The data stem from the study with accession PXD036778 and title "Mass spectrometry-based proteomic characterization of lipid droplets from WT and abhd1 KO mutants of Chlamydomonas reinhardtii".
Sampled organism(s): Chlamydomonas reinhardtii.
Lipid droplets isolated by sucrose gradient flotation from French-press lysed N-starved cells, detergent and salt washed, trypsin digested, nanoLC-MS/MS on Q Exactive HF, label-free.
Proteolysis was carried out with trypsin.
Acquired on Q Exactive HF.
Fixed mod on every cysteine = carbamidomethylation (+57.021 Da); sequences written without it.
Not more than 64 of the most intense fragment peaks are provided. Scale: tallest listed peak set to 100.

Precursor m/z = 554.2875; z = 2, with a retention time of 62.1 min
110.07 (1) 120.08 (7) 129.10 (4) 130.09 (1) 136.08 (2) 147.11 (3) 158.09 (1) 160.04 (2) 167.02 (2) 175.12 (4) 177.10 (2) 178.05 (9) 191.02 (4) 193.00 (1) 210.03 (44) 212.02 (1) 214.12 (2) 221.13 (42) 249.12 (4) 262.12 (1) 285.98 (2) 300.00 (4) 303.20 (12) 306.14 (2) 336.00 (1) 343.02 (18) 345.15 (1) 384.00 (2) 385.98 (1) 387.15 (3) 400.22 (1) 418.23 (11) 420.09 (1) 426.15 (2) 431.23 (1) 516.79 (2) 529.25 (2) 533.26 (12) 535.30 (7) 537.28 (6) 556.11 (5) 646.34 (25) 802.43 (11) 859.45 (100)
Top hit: TFGGVIDDGVK 99%
Mods: none
Molecular formula: C49H78N12O17
Explained intensity: 65%
Protein: SAC domain-containing protein (CHLRE_09g388750v5, A0A2K3DDN4)
Residues: 483-493
Precursor neutral mass: 1106.560 Da
Order not fixed by the main ion series: T1-F2, G4-V5, G9-V10
Explained peaks:
  120.08 imm(F)
  129.10 y1-H2O
  130.09 y1-NH3
  147.11 y1
  214.12 int(GGV)
  221.13 a2
  249.12 b2
  262.12 int(FGG)
  303.20 y3
  306.14 b3
  345.15 b4-H2O
  387.15 int(DDGV)
  400.22 y4-H2O
  418.23 y4
  533.26 y5
  646.34 y6
  802.43 y8
  859.45 y9